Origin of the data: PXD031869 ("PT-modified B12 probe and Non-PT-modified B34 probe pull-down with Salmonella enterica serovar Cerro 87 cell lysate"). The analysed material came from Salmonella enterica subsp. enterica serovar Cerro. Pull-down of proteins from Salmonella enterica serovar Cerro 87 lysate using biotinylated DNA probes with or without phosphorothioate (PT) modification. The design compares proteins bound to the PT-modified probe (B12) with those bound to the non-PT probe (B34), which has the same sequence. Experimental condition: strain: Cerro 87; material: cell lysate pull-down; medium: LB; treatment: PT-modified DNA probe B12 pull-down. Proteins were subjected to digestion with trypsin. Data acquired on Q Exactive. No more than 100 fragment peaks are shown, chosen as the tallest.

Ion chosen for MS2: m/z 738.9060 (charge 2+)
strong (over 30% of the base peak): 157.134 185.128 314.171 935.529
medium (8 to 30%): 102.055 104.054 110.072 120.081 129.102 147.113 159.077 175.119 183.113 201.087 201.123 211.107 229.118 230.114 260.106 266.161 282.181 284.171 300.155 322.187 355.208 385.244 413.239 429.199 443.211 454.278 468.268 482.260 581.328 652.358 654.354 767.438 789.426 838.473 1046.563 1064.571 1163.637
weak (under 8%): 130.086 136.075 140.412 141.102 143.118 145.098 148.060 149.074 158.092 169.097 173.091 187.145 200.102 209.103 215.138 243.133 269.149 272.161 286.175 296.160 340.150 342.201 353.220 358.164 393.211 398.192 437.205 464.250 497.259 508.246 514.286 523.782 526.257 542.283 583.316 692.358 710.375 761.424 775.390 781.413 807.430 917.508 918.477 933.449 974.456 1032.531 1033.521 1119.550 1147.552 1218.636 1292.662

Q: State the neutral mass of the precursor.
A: 1475.797 Da, the result of (m/z minus 1.00728) times 2.

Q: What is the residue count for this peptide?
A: Peptide length = 14 residues.

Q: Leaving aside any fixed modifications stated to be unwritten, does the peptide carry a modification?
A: Modifications to report: none.

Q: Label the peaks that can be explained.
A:
- 147.113: y1 +K
- 284.171: y2 +H
- 355.208: y3 +A
- 454.278: y4 +V
- 583.316: y5 +E
- 654.354: y6 +A
- 767.438: y7 +L
- 838.473: y8 +A
- 935.529: y9 +P
- 468.268: y9^2
- 1064.571: y10 +E
- 1163.637: y11 +V
- 185.128: b2 +LA
- 314.171: b3 +E
- 413.239: b4 +V
- 542.283: b5 +E
- 710.375: b7 +PA
- 129.102: y1-18
- 130.086: y1-17
- 266.161: y2-18
- 1046.563: y10-18
- 523.782: y10-18^2
- 296.160: b3-18
- 692.358: b7-18
- 157.134: a2
- 286.175: a3
- 385.244: a4
- 514.286: a5
- 141.102: internal PA-28
- 169.097: internal PA
- 173.091: internal AE-28
- 201.087: internal AE
- 201.123: internal EV-28
- 209.103: internal AH
- 211.107: internal EV-18
- 229.118: internal EV
- 282.181: internal PAL
- 300.155: internal AEV
- 353.220: internal PALA
- 429.199: internal AEVE
- 482.260: internal PALAE
- 581.328: internal PALAEV
- 102.055: Imm-E
- 110.072: Imm-H

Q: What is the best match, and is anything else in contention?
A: LAEVEPALAEVAHK (prob. 99%)

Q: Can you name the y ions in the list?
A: y1, y2, y3, y4, y5, y6, y7, y8, y9, y10 and y11.